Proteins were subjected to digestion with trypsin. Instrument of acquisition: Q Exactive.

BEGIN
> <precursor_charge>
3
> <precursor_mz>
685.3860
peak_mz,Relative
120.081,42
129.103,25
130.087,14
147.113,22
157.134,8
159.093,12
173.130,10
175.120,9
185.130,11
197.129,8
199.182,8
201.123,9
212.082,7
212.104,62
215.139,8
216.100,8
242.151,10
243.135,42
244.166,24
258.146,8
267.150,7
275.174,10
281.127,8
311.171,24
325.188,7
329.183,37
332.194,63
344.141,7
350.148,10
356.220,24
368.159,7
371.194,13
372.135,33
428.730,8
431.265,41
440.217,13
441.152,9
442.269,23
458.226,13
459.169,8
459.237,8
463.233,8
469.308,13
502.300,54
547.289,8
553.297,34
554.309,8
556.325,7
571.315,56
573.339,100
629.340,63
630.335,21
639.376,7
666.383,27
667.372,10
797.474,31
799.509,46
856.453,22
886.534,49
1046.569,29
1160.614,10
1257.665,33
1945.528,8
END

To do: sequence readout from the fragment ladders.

The precursor m/z of 685.3860 at charge 3+ translates to a neutral mass of 2053.136 Da.

y-ion series, C-terminus onward, starting at 19.018 (water plus a proton):
y1 147.113: +128.095 = K
y2 275.174: +128.061 = Q
y3 332.194: +57.020 = G
y4 431.265: +99.071 = V
y5 502.300: +71.035 = A
y6 573.339: +71.039 = A
y8 799.509: +226.170 = maybe L/I + L/I
y9 886.534: +87.025 = S
y10 1046.569: +160.035 = C(+57.02)
y11 1160.614: +114.045 = N
y12 1257.665: +97.051 = P
From the final y ion to the full peptide (MH+): 796.48 = residues not identified by this step

From the N-terminus, the b series, with one proton (1.007) as its origin:
b2 201.123: +200.116 = perhaps L/I + S, or T + V (order unknown)
b3 329.183: +128.060 = Q
b4 442.269: +113.086 = L/I
b5 571.315: +129.046 = E
b7 797.474: +226.159 = maybe L/I + L/I

What the steps support is {200.116}QLE{226.159}PNC[+57.0215]S{226.170}AAVGQK; they leave the rest open. Each L may be isoleucine.

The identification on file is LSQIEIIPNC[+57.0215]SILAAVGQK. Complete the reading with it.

LS accounts for the 200.116 gap (calc. 200.116).
II accounts for the 226.159 gap (calc. 226.168).
IL accounts for the 226.170 gap (calc. 226.168).
Peptide mass: 2053.124 Da (calculated).

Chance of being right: 99%
Peaks accounted for: 129.103 [y1-H2O]; 130.087 [y1-NH3]; 147.113 [y1]; 157.134 [internal LA-CO]; 173.130 [a2]; 185.130 [internal LA]; 201.123 [b2]; 212.104 [internal PN]; 216.100 [internal SQ]; 242.151 [internal QI]; 243.135 [y5-NH3++]; 258.146 [y2-NH3]; 275.174 [y2]; 311.171 [b3-H2O]; 325.188 [internal IPN]; 329.183 [b3]; 332.194 [y3]; 356.220 [internal IEI]; 371.194 [internal QIE]; 372.135 [internal PNC[+57.0215]]; 431.265 [y4]; 442.269 [b4]; 458.226 [internal SQIE]; 459.169 [internal PNC[+57.0215]S]; 502.300 [y5]; 553.297 [b5-H2O]; 571.315 [b5]; 573.339 [y6]; 629.340 [y12++]; 666.383 [b6-H2O]; 667.372 [b6-NH3]; 797.474 [b7]; 799.509 [y8]; 886.534 [y9]; 1046.569 [y10]; 1160.614 [y11]; 1257.665 [y12]